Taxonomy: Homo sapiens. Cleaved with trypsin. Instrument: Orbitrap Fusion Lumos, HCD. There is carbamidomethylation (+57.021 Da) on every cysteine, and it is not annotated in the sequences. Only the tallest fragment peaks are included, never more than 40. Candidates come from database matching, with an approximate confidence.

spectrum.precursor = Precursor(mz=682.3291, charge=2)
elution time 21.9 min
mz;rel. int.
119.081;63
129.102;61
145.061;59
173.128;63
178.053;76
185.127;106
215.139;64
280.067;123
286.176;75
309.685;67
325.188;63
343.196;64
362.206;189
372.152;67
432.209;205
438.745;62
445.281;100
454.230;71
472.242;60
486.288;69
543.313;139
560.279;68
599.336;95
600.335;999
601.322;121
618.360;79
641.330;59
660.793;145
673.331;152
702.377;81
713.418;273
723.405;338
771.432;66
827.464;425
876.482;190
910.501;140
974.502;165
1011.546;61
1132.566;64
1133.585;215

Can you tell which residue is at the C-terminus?
It is arginine (R).

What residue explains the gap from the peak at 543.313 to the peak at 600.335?
Taking the difference yields 57.022, in agreement with glycine (G), residue mass 57.021.

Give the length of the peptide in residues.
Length: 14 residues.

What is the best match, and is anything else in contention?
SGSGTM(ox)NLGGSLTR(+10) (0.99)

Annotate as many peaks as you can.
600.34 (y6), 827.46 (y8), 713.42 (y7), 974.50 (y9), 673.33 (precursor-H2O^2), 910.50 (y9-CH4SO), 543.31 (y5), 185.13 (y1), 286.18 (y2), 486.29 (y4), 372.15 (b5-H2O), 1132.57 (y11), 215.14 (int(LT)), 1011.55 (y10-CH4SO), 145.06 (b2)